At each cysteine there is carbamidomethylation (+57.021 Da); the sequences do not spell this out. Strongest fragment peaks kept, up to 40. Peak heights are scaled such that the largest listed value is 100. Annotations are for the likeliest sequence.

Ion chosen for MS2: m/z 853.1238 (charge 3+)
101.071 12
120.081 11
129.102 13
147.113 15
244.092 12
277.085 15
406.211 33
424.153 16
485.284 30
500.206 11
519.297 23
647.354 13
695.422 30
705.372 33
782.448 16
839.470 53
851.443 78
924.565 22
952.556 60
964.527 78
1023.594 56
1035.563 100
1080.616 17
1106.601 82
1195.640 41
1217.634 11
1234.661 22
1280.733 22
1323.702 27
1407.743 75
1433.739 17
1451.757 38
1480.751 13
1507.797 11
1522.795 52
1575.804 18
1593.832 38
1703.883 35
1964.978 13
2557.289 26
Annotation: 147.113 [y1 +K]; 406.211 [y3 +CV]; 519.297 [y4 +L]; 647.354 [y5 +Q]; 851.443 [y7 +FG]; 964.527 [y8 +L]; 1035.563 [y9 +A]; 1106.601 [y10 +A]; 1234.661 [y11 +Q]; 485.284 [b5]; 695.422 [b7 +PI]; 782.448 [b8 +S]; 839.470 [b9 +G]; 952.556 [b10 +I]; 1023.594 [b11 +A]; 1080.616 [b12 +G]; 1195.640 [b13 +D]; 1323.702 [b14 +Q]; 1451.757 [b15 +Q]; 1522.795 [b16 +A]; 1593.832 [b17 +A]; 129.102 [y1-H2O]; 1217.634 [y11-NH3]; 1433.739 [b15-H2O]; 924.565 [a10]; 244.092 [internal-DQ]; 101.071 [imm(Q)]; 120.081 [imm(F)]
Peptide call: GGTRIPISGIAGDQQAALFGQLCVK [99%]
Modified residues: only the fixed ones; Monoisotopic mass: 2556.3482 Da; Share of listed intensity explained: 78%; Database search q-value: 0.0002; Protein match: Glycerol kinase (glpK, P0A6F4); Taxon: Escherichia coli; Measured neutral mass: 2556.350 Da

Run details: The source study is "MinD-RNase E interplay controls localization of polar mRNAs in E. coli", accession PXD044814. The biological material was derived from Escherichia coli. The sample: strain: chi1488 (minicell-producing); material: minicells (cell poles); extract: anti-GFP pull-down of MS2-GFP-bound RNA, on-bead tryptic digest. Digestion of the proteins employed trypsin. Run on Q Exactive Plus. Note that fragments of known charge are reported as if singly charged.